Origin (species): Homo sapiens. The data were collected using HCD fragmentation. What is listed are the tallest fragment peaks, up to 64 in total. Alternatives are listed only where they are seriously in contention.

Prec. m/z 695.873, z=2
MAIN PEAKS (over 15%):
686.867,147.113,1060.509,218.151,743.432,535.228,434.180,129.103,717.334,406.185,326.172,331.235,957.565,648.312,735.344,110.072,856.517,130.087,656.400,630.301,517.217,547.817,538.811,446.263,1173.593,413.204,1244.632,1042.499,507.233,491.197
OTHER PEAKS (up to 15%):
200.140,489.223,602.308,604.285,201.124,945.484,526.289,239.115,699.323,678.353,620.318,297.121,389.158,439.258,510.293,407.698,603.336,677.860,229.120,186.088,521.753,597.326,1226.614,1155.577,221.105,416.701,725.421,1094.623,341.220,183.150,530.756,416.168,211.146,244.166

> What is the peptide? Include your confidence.
[-17.0265]-QGQHTISPLDLAK
P(correct): 99%

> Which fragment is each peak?
147.113: y1
218.151: y2
331.235: y3
446.263: y4
656.400: y6
743.432: y7
856.517: y8
957.565: y9
1094.623: y10
547.817: y10^2
297.121: b3
434.180: b4
535.228: b5
648.312: b6
735.344: b7
416.701: b8^2
945.484: b9
1060.509: b10
530.756: b10^2
1173.593: b11
1244.632: b12
129.103: y1-H2O
130.087: y1-NH3
200.140: y2-H2O
201.124: y2-NH3
725.421: y7-H2O
538.811: y10-H2O^2
603.336: y11-NH3^2
416.168: b4-H2O
517.217: b5-H2O
630.301: b6-H2O
717.334: b7-H2O
407.698: b8-H2O^2
1042.499: b10-H2O
521.753: b10-H2O^2
1155.577: b11-H2O
1226.614: b12-H2O
406.185: a4
507.233: a5
620.318: a6
686.867: precursor-H2O^2
183.150: internal-PL-CO
186.088: internal-GQ
211.146: internal-PL
221.105: internal-HT-H2O
229.120: internal-LD
239.115: internal-HT
326.172: internal-PLD
413.204: internal-SPLD
439.258: internal-PLDL
510.293: internal-PLDLA
110.072: immonium H

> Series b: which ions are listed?
b3, b4, b5, b6, b7, b8, b9, b10, b11 and b12.

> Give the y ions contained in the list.
y1, y2, y3, y4, y6, y7, y8, y9 and y10.